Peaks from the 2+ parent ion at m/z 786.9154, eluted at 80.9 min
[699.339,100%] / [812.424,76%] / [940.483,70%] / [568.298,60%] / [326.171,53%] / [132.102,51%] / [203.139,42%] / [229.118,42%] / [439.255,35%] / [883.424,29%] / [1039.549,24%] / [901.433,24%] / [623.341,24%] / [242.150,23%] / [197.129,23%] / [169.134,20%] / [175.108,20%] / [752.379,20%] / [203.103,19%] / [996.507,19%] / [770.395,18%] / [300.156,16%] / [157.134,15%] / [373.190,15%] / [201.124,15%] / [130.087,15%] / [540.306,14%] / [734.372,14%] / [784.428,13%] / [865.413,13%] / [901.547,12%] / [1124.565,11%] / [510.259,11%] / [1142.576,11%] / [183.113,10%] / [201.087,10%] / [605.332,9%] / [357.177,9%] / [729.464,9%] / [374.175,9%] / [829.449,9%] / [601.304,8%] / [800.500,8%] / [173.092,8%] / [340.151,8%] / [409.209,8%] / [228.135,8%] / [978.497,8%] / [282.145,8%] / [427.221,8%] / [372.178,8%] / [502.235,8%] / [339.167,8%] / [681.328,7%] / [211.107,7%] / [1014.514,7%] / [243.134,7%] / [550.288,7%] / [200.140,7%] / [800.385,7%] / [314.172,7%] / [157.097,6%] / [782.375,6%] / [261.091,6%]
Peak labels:
- 132.10: y1
- 203.14: y2
- 203.10: b2
- 300.16: b3
- 770.40: b7
- 901.43: b8
- 1014.51: b9
- 1142.58: b10
- 314.17: y3-H2O
- 282.15: b3-H2O
- 510.26: b5-H2O
- 623.34: b6-H2O
- 752.38: b7-H2O
- 883.42: b8-H2O
- 996.51: b9-H2O
- 1124.57: b10-H2O
- 175.11: a2
- 326.17: int PVE
- 339.17: int QVE-H2O
- 357.18: int QVE
- 372.18: int ELE
- 373.19: int MLQ
- 374.18: int LEM
- 427.22: int TPVE
- 439.26: int PVEL
- 502.24: int EMLQ
- 568.30: int PVELE
- 699.34: int PVELEM
Candidate peptides:
#1 TTPVELEMLQVEAI, probability 99%
Formula: C69H117N15O24S; Monoisotopic mass: 1571.8117 Da; Precursor error: +2.9 ppm; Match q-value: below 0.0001; Protein match: Transcription termination/antitermination protein NusG (nusG, A0A0B7GX15); Measured neutral mass: 1571.816 Da; Order not fixed by the main ion series: V4-E7, V11-E12

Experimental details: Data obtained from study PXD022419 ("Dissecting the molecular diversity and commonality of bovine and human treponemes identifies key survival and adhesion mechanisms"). Sample details: organism: Treponema phagedenis; material: cell pellet. Digest: trypsin. What were the spectra measured on? Q Exactive.